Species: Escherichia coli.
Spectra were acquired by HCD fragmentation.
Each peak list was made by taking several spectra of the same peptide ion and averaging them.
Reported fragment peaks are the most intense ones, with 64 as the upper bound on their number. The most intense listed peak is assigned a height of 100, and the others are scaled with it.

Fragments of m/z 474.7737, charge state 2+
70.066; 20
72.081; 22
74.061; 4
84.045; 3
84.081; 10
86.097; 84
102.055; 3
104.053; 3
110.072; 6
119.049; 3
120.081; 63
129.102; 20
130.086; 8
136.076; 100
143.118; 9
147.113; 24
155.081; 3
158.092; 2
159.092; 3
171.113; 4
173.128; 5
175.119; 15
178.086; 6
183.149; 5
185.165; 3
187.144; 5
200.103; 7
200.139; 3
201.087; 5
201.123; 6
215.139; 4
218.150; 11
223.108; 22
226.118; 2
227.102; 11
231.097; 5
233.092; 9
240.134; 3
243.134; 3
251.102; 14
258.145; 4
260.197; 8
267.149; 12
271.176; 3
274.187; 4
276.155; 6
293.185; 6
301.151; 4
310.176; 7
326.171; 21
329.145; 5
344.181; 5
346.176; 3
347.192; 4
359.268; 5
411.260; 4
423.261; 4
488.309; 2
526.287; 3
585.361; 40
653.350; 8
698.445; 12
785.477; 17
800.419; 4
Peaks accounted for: 147.113 y1 +K; 260.197 y2 +I; 359.268 y3 +V; 488.309 y4 +E; 585.361 y5 +P; 293.185 y5^2+; 698.445 y6 +L; 785.477 y7 +S; 251.102 b2 +YS; 129.102 y1-H2O; 130.086 y1-NH3; 233.092 b2-H2O; 346.176 b3-H2O; 223.108 a2; 173.128 int SL-CO; 201.123 int SL; 227.102 int PE; 326.171 int PEV; 70.066 immonium P; 72.081 immonium V; 84.045 immonium E-H2O; 84.081 immonium K-NH3; 86.097 immonium L/I; 102.055 immonium E; 136.076 immonium Y
Leading candidate: YSLPEVIK, 0.99
Calculated monoisotopic mass: 947.5328 Da
Protein match: HTH-type transcriptional regulator cbl (cbl, Q47083)
Location: 106-113
Protein's organism: Escherichia coli
Order not shown by the fragments: none